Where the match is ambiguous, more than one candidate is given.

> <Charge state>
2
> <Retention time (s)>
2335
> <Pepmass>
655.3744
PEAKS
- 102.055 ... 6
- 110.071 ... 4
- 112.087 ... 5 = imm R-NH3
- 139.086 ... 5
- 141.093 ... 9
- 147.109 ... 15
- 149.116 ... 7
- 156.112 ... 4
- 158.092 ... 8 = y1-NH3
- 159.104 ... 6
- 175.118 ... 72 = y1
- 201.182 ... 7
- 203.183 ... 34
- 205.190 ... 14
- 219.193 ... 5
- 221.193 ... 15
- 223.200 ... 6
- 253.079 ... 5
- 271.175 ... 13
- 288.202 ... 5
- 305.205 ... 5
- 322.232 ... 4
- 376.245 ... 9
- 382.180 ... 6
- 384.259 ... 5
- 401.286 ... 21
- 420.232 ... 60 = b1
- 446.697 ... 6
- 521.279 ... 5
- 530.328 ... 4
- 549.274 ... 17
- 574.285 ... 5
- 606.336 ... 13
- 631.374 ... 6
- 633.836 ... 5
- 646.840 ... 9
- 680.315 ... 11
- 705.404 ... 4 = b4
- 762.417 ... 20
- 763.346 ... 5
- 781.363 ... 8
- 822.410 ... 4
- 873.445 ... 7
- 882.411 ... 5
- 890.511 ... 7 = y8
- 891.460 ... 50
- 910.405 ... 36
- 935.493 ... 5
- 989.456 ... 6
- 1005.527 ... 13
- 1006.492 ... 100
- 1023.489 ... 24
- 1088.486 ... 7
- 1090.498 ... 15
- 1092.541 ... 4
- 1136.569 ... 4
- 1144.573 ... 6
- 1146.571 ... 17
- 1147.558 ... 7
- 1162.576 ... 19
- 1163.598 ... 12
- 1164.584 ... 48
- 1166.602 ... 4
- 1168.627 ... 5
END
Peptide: [iTRAQ8plex]-DATLSPFVR, 30%
Precursor neutral mass: 1308.734 Da

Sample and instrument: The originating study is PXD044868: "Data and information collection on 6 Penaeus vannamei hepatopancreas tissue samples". Taxon: Penaeus vannamei. Sample details: material: hepatopancreas; treatment: white spot syndrome virus infection; time: 12 h post infection. The proteins were cleaved with trypsin. The instrument in this experiment was Q Exactive HF.